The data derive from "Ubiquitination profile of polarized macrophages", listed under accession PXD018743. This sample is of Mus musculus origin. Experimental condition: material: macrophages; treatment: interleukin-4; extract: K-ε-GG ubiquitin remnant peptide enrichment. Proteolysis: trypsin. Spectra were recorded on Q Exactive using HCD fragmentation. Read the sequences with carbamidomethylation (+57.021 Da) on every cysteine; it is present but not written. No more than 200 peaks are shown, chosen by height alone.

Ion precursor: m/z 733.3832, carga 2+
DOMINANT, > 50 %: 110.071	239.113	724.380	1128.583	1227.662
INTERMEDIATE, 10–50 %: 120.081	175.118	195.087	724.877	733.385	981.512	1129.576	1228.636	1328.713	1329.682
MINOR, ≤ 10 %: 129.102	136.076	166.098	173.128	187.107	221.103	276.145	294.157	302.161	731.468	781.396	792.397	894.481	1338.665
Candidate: HTVFSIITNFMR
Est. probability: 99%
Elemental formula: C67H104N18O17S
Monoisotopic mass: 1464.7548 Da
Intensity explained: 77%
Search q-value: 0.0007
Source protein: MMS19 nucleotide excision repair protein homolog (Mms19, Q9D071)
Protein positions: 150-161
Measured neutral mass: 1464.752 Da
Peak labels: 110.071: H immonium, 239.113: b2, 724.380: precursor-18^2, 1227.662: y10, 1128.583: y9, 724.877: precursor-18^2 iso1, 1328.713: y11, 981.512: y8, 120.081: F immonium, 733.385: precursor^2, 175.118: y1, 894.481: y7, 781.396: y6, 221.103: b2-18